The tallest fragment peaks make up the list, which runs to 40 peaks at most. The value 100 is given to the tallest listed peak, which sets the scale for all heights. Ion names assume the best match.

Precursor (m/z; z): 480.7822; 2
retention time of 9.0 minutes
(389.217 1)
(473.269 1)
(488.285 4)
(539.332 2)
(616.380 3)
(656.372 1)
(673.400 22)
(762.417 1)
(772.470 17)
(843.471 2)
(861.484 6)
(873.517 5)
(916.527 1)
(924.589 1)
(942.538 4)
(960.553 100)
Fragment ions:
389.217: y3
488.285: y4
616.380: y5
673.400: y6
772.470: y7
873.517: y8
473.269: b5
843.471: b8
656.372: y6-NH3
960.553: prec
Sequences that fit:
* STVGKVRDV, probability 99%
Calculated monoisotopic mass: 959.5400 Da | Precursor mass error: +10.2 ppm | Matched intensity: 91% | Cleavages seen: 7 of 8 | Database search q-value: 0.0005 | Protein: RNA-binding protein 39 (RBM39, Q14498) | Stretches of unproven order: R7-D8

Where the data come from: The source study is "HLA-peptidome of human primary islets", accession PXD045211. Organism(s): Homo sapiens. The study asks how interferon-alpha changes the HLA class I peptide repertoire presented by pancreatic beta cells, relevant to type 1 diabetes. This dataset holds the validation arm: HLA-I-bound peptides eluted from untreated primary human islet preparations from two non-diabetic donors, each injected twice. Recorded for this sample: material: pancreatic islets; clinical group: non-diabetic donor; treatment: none (untreated); extract: HLA class I-bound peptides (W6/32 immunoprecipitation). The peptides were analyzed without enzymatic digestion. The data come from timsTOF SCP.